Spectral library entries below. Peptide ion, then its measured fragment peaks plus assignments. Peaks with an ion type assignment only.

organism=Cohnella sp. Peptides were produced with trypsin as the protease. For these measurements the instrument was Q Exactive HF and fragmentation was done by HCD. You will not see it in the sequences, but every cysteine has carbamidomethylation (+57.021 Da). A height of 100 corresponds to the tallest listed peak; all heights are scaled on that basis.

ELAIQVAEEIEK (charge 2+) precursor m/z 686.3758
- 215.139|100 [a2]
- 945.488|89 [y8]
- 718.363|82 [y6]
- 817.428|82 [y7]
- 243.134|80 [b2]
- 314.171|79 [b3]
- 1129.611|48 [y10]
- 928.465|48 [y8-NH3]
- 228.135|43 [int QV]
- 1058.574|37 [y9]
- 129.102|34 [y1-H2O]
- 296.162|31 [b3-H2O]
- 157.134|28 [int LA-CO]
- 242.151|24 [int IQ]
- 147.113|24 [y1]
- 409.244|22 [b4-H2O]
- 464.244|21 [y8-H2O²⁺]
- 225.123|20 [b2-H2O]
- 647.322|19 [y5]
- 185.129|16 [int LA]
- 313.186|16 [int AIQ]
- 389.241|16 [y3]
- 200.139|14 [int QV-CO]
- 518.284|14 [y4]
- 101.071|12 [imm. Q]
- 927.474|11 [y8-H2O]
- 102.056|10 [a1]
- 276.156|10 [y2]
- 341.218|9 [int IQV]
- 130.087|9 [y1-NH3]
- 537.305|8 [b5-H2O]
- 330.131|7 [int AEE]
- 258.145|7 [y2-H2O]
- 427.255|6 [b4]
Probability correct: 99%

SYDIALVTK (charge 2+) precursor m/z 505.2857
- 223.108|100 [a2]
- 759.463|38 [y7]
- 173.129|33 [int VT-CO]
- 136.076|24 [imm. Y]
- 129.103|16 [y1-H2O]
- 251.103|15 [b2]
- 201.124|15 [int VT]
- 366.129|14 [b3]
- 147.113|14 [y1]
- 413.242|13 [int DIAL]
- 531.353|12 [y5]
- 248.161|11 [y2]
- 644.435|11 [y6]
- 300.156|9 [int DIA]
- 130.087|9 [y1-NH3]
- 347.231|7 [y3]
- 496.281|6 [precursor-H2O²⁺]
- 460.314|5 [y4]
- 185.130|5 [int IA]
- 279.099|4 [int YD]
- 385.247|4 [int ALVT]
- 230.151|3 [y2-H2O]
Probability correct: 99%

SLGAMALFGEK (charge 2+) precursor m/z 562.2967
- 173.129|100 [a2]
- 923.468|50 [y9]
- 201.124|24 [b2]
- 258.146|15 [b3]
- 795.408|15 [y7]
- 120.081|12 [imm. F]
- 664.370|12 [y6]
- 480.244|11 [y4]
- 129.102|11 [y1-H2O]
- 147.113|9 [y1]
- 333.177|7 [y3]
- 593.329|7 [y5]
- 866.441|6 [y8]
- 102.055|5 [imm. E]
- 331.144|5 [int GAMA]
- 104.053|5 [imm. M]
- 130.087|4 [y1-NH3]
- 553.291|4 [precursor-H2O²⁺]
- 329.183|4 [b4]
- 242.150|3 [int LGA]
- 301.189|3 [a4]
- 101.072|3 [int GA-CO]
- 171.113|3 [int LG]
- 157.134|2 [int AL-CO]
- 185.129|2 [int AL]
- 129.065|2 [int GA]
- 143.118|2 [int LG-CO]
- 240.135|2 [b3-H2O]
- 260.107|2 [int GAM]
Probability correct: 99%

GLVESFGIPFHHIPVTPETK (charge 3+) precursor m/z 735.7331
- 701.879|100 [y12²⁺]
- 771.427|87 [y7]
- 143.118|80 [a2]
- 171.113|76 [b2]
- 904.485|63 [y16²⁺+i]
- 474.260|59 [y4]
- 120.081|58 [imm. F]
- 968.507|57 [y17²⁺]
- 903.979|49 [y16²⁺]
- 270.181|48 [b3]
- 229.118|48 [y4-NH3²⁺]
- 147.113|46 [y1]
- 129.102|43 [y1-H2O]
- 758.414|40 [y13²⁺]
- 248.162|37 [y2]
- 110.072|36 [imm. H]
- 102.055|35 [imm. E]
- 787.430|31 [y14²⁺+i]
- 632.334|30 [int PFHHI]
- 786.929|29 [y14²⁺]
- 130.087|28 [y1-NH3]
- 575.306|27 [y5]
- 364.151|27 [int ESF]
- 860.454|27 [y15²⁺]
Probability correct: 99%

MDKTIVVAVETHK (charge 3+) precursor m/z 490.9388
- 684.368|100 [y6]
- 129.103|80 [y1-H2O]
- 147.113|72 [y1]
- 613.332|62 [y5]
- 688.372|56 [b6]
- 514.261|51 [y4]
- 104.054|37 [imm. M]
- 783.434|35 [y7]
- 249.124|31 [y4-NH3²⁺]
- 130.087|30 [y1-NH3]
- 110.072|26 [imm. H]
- 284.174|25 [y2]
- 589.304|24 [b5]
- 670.361|24 [b6-H2O]
- 307.170|24 [y5²⁺]
- 385.219|20 [y3]
- 342.687|19 [y6²⁺]
- 496.253|18 [y4-H2O]
- 392.221|15 [y7²⁺]
Probability correct: 99%